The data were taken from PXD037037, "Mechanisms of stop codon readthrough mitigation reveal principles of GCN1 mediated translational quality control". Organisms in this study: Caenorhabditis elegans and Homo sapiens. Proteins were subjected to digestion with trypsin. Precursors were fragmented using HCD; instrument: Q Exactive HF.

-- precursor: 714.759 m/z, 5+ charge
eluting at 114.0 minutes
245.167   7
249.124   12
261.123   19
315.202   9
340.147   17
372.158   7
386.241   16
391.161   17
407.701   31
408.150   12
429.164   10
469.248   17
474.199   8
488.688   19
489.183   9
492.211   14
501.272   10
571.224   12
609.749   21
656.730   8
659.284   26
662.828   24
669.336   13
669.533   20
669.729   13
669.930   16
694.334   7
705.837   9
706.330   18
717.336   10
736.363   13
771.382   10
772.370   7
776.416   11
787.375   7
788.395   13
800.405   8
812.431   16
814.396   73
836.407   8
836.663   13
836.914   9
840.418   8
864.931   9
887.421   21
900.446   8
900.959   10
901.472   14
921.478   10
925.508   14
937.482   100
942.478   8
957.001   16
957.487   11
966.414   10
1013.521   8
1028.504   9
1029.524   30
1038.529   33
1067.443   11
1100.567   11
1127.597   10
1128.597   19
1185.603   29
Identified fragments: 315.202 (y(3)), 386.241 (y(4)), 407.701 (y(8)^2), 429.164 (internal PTDD), 501.272 (y(5)), 662.828 (y(13)-18^2), 717.336 (y(7)), 736.363 (y(14)^2), 800.405 (y(15)^2), 814.396 (y(8)), 864.931 (y(16)^2), 900.446 (y(17)^2), 942.478 (y(9)), 957.001 (y(18)^2), 1013.521 (y(19)^2), 1029.524 (y(10)), 1127.597 (y(21)^2), 1128.597 (y(11))
Leading candidate: INPYM[+15.9949]SSPC[+57.0215]HIEVILAEKEDVVSKPTDDAAPK [0.90]
Modified residues: oxidation on M5 and carbamidomethylation on C9
Calculated monoisotopic mass: 3568.7429 Da
Bonds covered: 15 of 31
Protein match: Large ribosomal subunit protein uL22 (rpl-17, Q9BL19)
Species: Caenorhabditis elegans
Observed mass: 3568.759 Da